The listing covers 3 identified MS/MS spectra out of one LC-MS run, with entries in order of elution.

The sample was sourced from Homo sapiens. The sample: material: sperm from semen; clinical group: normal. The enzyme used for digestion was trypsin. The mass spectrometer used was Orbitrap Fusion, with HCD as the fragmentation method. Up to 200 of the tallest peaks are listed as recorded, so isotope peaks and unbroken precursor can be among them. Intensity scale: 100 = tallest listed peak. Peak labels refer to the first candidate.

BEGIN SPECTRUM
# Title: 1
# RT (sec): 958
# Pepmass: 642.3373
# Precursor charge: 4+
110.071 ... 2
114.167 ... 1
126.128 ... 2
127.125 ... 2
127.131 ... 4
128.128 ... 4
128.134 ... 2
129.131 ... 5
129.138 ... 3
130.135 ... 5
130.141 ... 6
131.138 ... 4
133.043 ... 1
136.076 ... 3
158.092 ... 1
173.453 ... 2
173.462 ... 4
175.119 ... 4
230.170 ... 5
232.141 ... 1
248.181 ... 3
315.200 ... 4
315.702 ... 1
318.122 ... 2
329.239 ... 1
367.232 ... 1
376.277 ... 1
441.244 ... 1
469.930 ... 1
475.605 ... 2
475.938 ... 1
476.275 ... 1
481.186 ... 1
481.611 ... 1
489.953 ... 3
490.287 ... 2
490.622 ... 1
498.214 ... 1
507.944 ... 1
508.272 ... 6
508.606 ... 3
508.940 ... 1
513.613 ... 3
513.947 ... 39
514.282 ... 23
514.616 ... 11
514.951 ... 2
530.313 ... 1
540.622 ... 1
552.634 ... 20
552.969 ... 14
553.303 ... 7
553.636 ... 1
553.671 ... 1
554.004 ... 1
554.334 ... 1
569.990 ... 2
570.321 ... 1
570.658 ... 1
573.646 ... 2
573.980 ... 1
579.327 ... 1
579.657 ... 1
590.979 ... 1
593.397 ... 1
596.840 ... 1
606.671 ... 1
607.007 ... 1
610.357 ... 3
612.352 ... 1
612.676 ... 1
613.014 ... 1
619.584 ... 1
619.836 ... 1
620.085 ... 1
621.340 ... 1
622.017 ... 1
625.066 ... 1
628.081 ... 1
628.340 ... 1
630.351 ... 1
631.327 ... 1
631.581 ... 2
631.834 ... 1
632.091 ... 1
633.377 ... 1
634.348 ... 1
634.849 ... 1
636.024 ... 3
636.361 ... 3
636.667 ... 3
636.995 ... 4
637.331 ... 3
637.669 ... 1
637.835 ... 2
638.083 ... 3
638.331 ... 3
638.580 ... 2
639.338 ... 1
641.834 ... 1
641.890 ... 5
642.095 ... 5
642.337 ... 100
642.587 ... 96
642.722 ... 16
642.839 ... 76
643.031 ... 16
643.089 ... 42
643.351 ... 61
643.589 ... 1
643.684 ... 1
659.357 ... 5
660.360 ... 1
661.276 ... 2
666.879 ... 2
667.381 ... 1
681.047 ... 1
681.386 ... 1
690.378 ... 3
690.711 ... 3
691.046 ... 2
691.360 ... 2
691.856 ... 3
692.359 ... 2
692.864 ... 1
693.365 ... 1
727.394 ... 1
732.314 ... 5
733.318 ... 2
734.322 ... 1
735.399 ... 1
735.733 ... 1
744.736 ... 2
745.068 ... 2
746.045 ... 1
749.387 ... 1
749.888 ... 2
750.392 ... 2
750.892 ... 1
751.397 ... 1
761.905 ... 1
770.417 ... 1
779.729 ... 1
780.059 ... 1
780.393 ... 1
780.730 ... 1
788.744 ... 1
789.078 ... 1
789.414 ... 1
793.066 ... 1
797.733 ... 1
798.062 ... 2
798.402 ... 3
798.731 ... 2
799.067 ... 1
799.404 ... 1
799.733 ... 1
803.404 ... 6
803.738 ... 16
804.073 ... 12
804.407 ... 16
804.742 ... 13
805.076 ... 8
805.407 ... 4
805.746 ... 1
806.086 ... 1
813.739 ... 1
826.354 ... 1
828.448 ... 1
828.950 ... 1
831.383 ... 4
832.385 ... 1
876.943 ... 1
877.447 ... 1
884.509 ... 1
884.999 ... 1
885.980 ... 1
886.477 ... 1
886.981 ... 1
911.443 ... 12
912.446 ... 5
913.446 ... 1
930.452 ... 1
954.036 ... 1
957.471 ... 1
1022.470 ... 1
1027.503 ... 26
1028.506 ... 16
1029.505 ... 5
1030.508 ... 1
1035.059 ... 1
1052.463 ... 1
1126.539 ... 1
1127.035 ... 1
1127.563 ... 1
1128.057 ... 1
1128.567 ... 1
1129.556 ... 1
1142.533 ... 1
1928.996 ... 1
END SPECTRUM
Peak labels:
m/z 175.119: y1
m/z 498.214: y3
m/z 661.276: y4
m/z 732.314: y5
m/z 831.383: y6
m/z 930.452: y7
m/z 1027.503: y8
m/z 1142.533: y9
m/z 828.448: y11 2+
m/z 552.634: y11 3+
m/z 590.979: y12 3+
m/z 636.667: y13 3+
m/z 746.045: y16 3+
m/z 530.313: b3
m/z 659.357: b4
m/z 911.443: b6
m/z 475.605: b8 3+
m/z 770.417: b9 2+
m/z 513.947: b9 3+
m/z 579.327: b11 3+
m/z 636.024: b13 3+
m/z 1035.059: b14 2+
m/z 690.378: b14 3+
m/z 744.736: b15 3+
m/z 158.092: y1-NH3
m/z 318.122: y2-NH3
m/z 481.186: y3-NH3
m/z 877.447: y12-NH3 2+
m/z 761.905: b9-NH3 2+
m/z 638.083: precursor-NH3 4+
m/z 642.337: precursor 4+
m/z 367.232: int(PVVA)
m/z 693.365: int(PVVAYY)
m/z 110.071: Imm-H
m/z 133.043: Imm-C(cam)
m/z 136.076: Imm-Y
m/z 230.170: tag ion
m/z 126.128: tag reporter
m/z 127.125: tag reporter
m/z 127.131: tag reporter
m/z 128.128: tag reporter
m/z 128.134: tag reporter
m/z 129.131: tag reporter
m/z 129.138: tag reporter
m/z 130.135: tag reporter
m/z 130.141: tag reporter
m/z 131.138: tag reporter
m/z 475.938: b8 3+ iso1
m/z 476.275: b8 3+ iso2
m/z 514.282: b9 3+ iso1
m/z 514.616: b9 3+ iso2
m/z 514.951: b9 3+ iso3
m/z 552.969: y11 3+ iso1
m/z 553.303: y11 3+ iso2
m/z 553.636: y11 3+ iso3
m/z 579.657: b11 3+ iso1
m/z 636.361: b13 3+ iso1
m/z 638.331: precursor-NH3 4+ iso1
m/z 638.580: precursor-NH3 4+ iso2
m/z 642.587: precursor 4+ iso1
m/z 642.839: precursor 4+ iso2
m/z 643.089: precursor 4+ iso3
m/z 660.360: b4 iso1
m/z 690.711: b14 3+ iso1
m/z 691.046: b14 3+ iso2
m/z 733.318: y5 iso1
m/z 734.322: y5 iso2
m/z 745.068: b15 3+ iso1
m/z 828.950: y11 2+ iso1
m/z 832.385: y6 iso1
m/z 912.446: b6 iso1
m/z 913.446: b6 iso2
m/z 1028.506: y8 iso1
m/z 1029.505: y8 iso2
m/z 1030.508: y8 iso3
Sequences that fit:
* [TMT6plex]-TAQEHDK[TMT6plex]RDPVVAYYC[Carbamidomethyl]R 99%
Modifications: a TMT 6/10/11-plex tag on the N-terminus, a TMT 6/10/11-plex tag on K7 and carbamidomethylation on C16 | Cleavages seen: 14 of 16 | Order not fixed by the main ion series: A2-Q3, K7-R8

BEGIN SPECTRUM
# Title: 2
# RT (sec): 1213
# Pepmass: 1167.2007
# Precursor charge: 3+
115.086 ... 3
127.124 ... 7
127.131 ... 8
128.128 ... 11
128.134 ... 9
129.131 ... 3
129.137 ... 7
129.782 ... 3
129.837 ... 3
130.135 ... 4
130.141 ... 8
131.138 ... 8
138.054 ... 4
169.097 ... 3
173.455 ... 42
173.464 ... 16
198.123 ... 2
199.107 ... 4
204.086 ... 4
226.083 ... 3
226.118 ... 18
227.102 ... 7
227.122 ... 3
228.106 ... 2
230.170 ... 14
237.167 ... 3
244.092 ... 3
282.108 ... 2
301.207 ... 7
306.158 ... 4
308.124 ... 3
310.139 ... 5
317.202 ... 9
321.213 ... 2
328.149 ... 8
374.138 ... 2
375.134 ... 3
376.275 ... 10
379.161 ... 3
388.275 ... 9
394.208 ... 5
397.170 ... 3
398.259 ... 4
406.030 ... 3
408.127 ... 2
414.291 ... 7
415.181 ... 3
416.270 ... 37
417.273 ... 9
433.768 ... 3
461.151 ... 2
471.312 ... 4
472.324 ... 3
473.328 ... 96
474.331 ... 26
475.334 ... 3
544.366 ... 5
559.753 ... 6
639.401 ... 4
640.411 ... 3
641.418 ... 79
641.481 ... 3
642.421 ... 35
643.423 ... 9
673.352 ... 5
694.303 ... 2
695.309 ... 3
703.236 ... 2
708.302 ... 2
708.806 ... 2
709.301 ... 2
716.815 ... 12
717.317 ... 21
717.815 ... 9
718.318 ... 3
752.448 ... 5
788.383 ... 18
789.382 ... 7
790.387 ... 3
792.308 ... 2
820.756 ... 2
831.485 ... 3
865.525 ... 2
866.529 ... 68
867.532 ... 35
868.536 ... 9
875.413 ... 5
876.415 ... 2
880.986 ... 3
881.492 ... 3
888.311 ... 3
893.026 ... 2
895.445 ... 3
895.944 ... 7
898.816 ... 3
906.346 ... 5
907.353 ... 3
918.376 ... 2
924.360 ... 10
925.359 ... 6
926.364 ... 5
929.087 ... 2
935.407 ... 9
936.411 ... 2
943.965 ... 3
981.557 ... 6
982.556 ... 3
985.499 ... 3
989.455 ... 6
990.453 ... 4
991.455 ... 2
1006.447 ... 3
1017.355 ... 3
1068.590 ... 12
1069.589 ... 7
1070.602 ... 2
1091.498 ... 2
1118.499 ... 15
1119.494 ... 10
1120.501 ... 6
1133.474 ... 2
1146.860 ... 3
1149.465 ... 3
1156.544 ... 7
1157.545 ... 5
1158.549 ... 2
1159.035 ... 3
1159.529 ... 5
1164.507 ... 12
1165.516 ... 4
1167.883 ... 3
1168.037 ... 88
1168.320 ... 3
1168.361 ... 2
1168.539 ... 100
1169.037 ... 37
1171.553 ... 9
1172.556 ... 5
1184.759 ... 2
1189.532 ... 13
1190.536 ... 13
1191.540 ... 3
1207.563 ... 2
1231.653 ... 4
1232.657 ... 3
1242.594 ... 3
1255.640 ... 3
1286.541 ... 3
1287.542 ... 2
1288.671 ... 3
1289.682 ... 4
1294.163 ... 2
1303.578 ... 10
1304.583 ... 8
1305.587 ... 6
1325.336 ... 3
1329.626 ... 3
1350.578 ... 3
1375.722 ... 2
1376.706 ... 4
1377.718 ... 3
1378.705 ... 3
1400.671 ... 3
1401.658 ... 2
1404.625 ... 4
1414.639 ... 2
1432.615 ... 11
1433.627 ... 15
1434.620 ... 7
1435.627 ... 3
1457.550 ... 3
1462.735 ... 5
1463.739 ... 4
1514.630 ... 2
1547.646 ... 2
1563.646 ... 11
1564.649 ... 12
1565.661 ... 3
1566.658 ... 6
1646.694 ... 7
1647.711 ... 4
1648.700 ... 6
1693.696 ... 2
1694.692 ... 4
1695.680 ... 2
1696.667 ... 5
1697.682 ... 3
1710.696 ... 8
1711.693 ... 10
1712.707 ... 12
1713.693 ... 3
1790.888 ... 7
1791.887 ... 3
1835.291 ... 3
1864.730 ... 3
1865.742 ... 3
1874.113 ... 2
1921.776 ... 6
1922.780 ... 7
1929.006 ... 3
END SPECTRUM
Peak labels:
m/z 376.275: y1
m/z 473.328: y2
m/z 237.167: y2 2+
m/z 544.366: y3
m/z 641.418: y4
m/z 321.213: y4 2+
m/z 866.529: y6
m/z 433.768: y6 2+
m/z 981.557: y7
m/z 1068.590: y8
m/z 1231.653: y9
m/z 1288.671: y10
m/z 1462.735: y12
m/z 895.445: y15 2+
m/z 317.202: b1
m/z 416.270: b2
m/z 673.352: b4
m/z 788.383: b5
m/z 875.413: b6
m/z 989.455: b7
m/z 1118.499: b8
m/z 1189.532: b9
m/z 1303.578: b10
m/z 1432.615: b11
m/z 1710.696: b13
m/z 752.448: y5-NH3
m/z 398.259: b2-H2O
m/z 1286.541: b10-NH3
m/z 1646.694: b13-CH4SO
m/z 388.275: a2
m/z 1404.625: a11
m/z 169.097: int(PA)
m/z 198.123: int(PQ-CO)
m/z 199.107: int(PE-CO)
m/z 226.083: int(NE-H2O)
m/z 226.118: int(PQ)
m/z 227.102: int(PE)
m/z 244.092: int(NE)
m/z 308.124: int(SGY)
m/z 310.139: int(PET-H2O)
m/z 328.149: int(PET)
m/z 374.138: int(M[Oxidation]PE)
m/z 375.134: int(NEM)
m/z 394.208: int(PQPA)
m/z 408.127: int(EMM[Oxidation])
m/z 415.181: int(PETS)
m/z 703.236: int(PC[Carbamidomethyl]DSNE)
m/z 230.170: tag ion
m/z 127.124: tag reporter
m/z 127.131: tag reporter
m/z 128.128: tag reporter
m/z 128.134: tag reporter
m/z 129.131: tag reporter
m/z 129.137: tag reporter
m/z 130.135: tag reporter
m/z 130.141: tag reporter
m/z 131.138: tag reporter
m/z 227.122: int(PQ) iso1
m/z 228.106: int(PE) iso1
m/z 417.273: b2 iso1
m/z 474.331: y2 iso1
m/z 475.334: y2 iso2
m/z 642.421: y4 iso1
m/z 643.423: y4 iso2
m/z 789.382: b5 iso1
m/z 790.387: b5 iso2
m/z 867.532: y6 iso1
m/z 868.536: y6 iso2
m/z 876.415: b6 iso1
m/z 982.556: y7 iso1
m/z 990.453: b7 iso1
m/z 991.455: b7 iso2
m/z 1069.589: y8 iso1
m/z 1119.494: b8 iso1
m/z 1120.501: b8 iso2
m/z 1190.536: b9 iso1
m/z 1191.540: b9 iso2
m/z 1232.657: y9 iso1
m/z 1287.542: b10-NH3 iso1
m/z 1289.682: y10 iso1
m/z 1304.583: b10 iso1
m/z 1305.587: b10 iso2
m/z 1433.627: b11 iso1
m/z 1434.620: b11 iso2
m/z 1435.627: b11 iso3
m/z 1463.739: y12 iso1
m/z 1647.711: b13-CH4SO iso1
m/z 1648.700: b13-CH4SO iso2
m/z 1711.693: b13 iso1
m/z 1712.707: b13 iso2
Sequences that fit:
* [TMT6plex]-SVPC[Carbamidomethyl]DSNEANEMM[Oxidation]PETSSGYSDPQPAPK[TMT6plex] 85%
* [TMT6plex]-SVPC[Carbamidomethyl]DSNEANEM[Oxidation]MPETSSGYSDPQPAPK[TMT6plex] 10%
Modifications: a TMT 6/10/11-plex tag on the N-terminus, carbamidomethylation on C4, oxidation on M13 and a TMT 6/10/11-plex tag on K28 | Cleavages seen: 21 of 27 | Order not fixed by the main ion series: P3-C4, M12-M13, P14-T16, P23-Q24

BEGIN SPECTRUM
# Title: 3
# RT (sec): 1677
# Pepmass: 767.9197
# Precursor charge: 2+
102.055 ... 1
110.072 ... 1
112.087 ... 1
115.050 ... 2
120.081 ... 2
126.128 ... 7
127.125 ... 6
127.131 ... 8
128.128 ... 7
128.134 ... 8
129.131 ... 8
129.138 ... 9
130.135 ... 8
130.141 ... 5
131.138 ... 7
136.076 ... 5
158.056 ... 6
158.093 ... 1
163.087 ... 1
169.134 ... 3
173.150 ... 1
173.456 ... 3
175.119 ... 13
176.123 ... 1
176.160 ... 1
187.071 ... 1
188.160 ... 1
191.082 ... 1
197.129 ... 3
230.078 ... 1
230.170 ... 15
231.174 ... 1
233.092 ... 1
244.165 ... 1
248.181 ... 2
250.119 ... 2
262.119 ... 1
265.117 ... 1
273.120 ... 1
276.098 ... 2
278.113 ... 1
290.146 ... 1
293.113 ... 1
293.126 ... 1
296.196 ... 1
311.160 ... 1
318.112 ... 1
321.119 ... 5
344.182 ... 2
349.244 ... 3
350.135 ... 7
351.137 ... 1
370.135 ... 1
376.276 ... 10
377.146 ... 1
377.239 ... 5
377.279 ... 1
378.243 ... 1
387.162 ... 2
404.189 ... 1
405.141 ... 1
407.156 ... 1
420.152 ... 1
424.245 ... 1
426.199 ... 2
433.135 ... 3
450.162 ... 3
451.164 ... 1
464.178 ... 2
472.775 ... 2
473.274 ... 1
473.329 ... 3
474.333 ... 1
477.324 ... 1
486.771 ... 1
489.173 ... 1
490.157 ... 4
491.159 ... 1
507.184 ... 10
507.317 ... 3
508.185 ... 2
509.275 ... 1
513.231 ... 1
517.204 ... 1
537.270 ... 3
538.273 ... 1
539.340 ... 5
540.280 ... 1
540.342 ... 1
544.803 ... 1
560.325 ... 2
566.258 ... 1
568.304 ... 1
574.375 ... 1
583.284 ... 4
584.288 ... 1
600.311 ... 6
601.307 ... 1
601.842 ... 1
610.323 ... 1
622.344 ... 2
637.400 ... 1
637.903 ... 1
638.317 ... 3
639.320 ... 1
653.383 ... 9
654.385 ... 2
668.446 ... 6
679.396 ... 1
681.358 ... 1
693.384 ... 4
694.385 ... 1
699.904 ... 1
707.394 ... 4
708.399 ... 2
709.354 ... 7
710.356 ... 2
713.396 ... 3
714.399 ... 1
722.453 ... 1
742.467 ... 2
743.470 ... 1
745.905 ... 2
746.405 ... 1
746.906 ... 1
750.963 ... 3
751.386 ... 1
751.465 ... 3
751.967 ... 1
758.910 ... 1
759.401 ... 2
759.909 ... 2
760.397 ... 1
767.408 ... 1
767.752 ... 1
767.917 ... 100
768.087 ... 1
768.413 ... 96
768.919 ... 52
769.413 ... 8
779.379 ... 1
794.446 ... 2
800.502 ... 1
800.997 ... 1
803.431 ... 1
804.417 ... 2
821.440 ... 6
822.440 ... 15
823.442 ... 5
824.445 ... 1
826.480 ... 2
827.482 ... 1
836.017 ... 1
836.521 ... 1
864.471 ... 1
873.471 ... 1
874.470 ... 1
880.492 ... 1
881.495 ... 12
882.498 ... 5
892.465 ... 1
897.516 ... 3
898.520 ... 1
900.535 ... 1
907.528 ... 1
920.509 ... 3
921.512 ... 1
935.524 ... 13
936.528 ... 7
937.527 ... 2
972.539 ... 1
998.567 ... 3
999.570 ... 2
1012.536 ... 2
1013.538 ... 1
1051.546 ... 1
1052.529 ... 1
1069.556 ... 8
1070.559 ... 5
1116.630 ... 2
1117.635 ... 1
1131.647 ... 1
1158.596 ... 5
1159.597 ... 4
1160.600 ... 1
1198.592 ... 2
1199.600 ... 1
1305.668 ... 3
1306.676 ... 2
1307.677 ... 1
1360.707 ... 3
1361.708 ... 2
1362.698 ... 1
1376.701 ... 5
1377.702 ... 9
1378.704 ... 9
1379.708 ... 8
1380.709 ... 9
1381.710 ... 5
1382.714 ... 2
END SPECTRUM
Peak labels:
m/z 175.119: y1
m/z 290.146: y2
m/z 404.189: y3
m/z 600.311: y5
m/z 713.396: y6
m/z 826.480: y7
m/z 897.516: y8
m/z 998.567: y9
m/z 1158.596: y10
m/z 377.239: b1
m/z 537.270: b2
m/z 638.317: b3
m/z 709.354: b4
m/z 822.440: b5
m/z 935.524: b6
m/z 1131.647: b8
m/z 1360.707: b10
m/z 158.093: y1-NH3
m/z 273.120: y2-NH3
m/z 387.162: y3-NH3
m/z 583.284: y5-NH3
m/z 880.492: y8-NH3
m/z 349.244: a1
m/z 509.275: a2
m/z 610.323: a3
m/z 681.358: a4
m/z 794.446: a5
m/z 907.528: a6
m/z 758.910: precursor-H2O 2+
m/z 759.401: precursor-NH3 2+
m/z 767.917: precursor 2+
m/z 426.199: int(PVND)
m/z 112.087: Imm-R-NH3
m/z 120.081: Imm-F
m/z 230.170: tag ion
m/z 126.128: tag reporter
m/z 127.125: tag reporter
m/z 127.131: tag reporter
m/z 128.128: tag reporter
m/z 128.134: tag reporter
m/z 129.131: tag reporter
m/z 129.138: tag reporter
m/z 130.135: tag reporter
m/z 130.141: tag reporter
m/z 131.138: tag reporter
m/z 176.123: y1 iso1
m/z 231.174: tag ion iso1
m/z 378.243: b1 iso1
m/z 538.273: b2 iso1
m/z 584.288: y5-NH3 iso1
m/z 639.320: b3 iso1
m/z 710.356: b4 iso1
m/z 714.399: y6 iso1
m/z 759.909: precursor-NH3 2+ iso1
m/z 768.413: precursor 2+ iso1
m/z 768.919: precursor 2+ iso2
m/z 823.442: b5 iso1
m/z 824.445: b5 iso2
m/z 827.482: y7 iso1
m/z 898.520: y8 iso1
m/z 936.528: b6 iso1
m/z 937.527: b6 iso2
m/z 999.570: y9 iso1
m/z 1159.597: y10 iso1
m/z 1160.600: y10 iso2
m/z 1361.708: b10 iso1
Sequences that fit:
* [TMT6plex]-FC[Carbamidomethyl]TALLPVNDR 99%
Modifications: a TMT 6/10/11-plex tag on the N-terminus and carbamidomethylation on C2 | Cleavages seen: 9 of 10 | Order not fixed by the main ion series: P7-V8